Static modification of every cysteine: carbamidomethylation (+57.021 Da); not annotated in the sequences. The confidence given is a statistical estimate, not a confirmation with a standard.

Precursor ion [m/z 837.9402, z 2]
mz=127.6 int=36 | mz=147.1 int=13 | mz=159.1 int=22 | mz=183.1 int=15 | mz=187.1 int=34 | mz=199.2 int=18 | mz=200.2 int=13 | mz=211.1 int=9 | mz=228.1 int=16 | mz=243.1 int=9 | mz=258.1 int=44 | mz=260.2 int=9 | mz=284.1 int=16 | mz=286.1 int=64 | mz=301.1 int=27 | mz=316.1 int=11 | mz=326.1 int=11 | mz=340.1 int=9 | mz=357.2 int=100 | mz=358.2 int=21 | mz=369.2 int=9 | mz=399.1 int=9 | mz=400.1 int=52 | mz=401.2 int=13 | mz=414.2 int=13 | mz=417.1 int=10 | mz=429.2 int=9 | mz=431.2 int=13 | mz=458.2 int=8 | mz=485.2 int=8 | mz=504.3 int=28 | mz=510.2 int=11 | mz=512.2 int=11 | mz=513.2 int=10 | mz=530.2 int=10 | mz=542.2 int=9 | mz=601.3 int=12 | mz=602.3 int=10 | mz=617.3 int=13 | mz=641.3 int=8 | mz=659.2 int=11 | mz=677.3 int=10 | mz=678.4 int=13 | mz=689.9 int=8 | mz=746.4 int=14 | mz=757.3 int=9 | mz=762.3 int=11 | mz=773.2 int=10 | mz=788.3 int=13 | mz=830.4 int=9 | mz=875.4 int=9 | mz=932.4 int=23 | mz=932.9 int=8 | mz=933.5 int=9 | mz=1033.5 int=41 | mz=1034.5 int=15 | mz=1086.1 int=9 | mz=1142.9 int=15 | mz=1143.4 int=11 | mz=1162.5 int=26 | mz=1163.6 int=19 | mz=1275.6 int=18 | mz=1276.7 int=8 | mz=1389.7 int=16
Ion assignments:
147.1 y1
260.2 y2
357.2 y3
504.3 y4
617.3 y5
746.4 y6
875.4 y7
932.4 y8
1033.5 y9
1162.5 y10
1275.6 y11
1389.7 y12
788.3 y13^2
286.1 b2
400.1 b3
513.2 b4
243.1 y2-NH3
258.1 a2
485.2 a4
159.1 imm(W)
358.2 y3 13C
401.2 b3 13C
1034.5 y9 13C
1163.6 y10 13C
1276.7 y11 13C
Likeliest peptide: VWNLETGEELFPLK, 99%
Modified residues: none | Error: -0.4 ppm | Explained intensity: 55% | Backbone bonds with an ion: 13 of 13 | Protein: WD-40 repeat (Tery_3206, Q10ZJ8) | Taxon: Trichodesmium erythraeum

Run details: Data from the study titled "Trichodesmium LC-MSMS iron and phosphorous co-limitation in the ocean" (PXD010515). Species sampled: Trichodesmium erythraeum IMS101. Recorded for this sample: strain: IMS101. The proteins were cleaved with trypsin. Instrument for these spectra: Orbitrap Fusion. Low-resolution MS/MS; allow 0.5 m/z on fragment masses.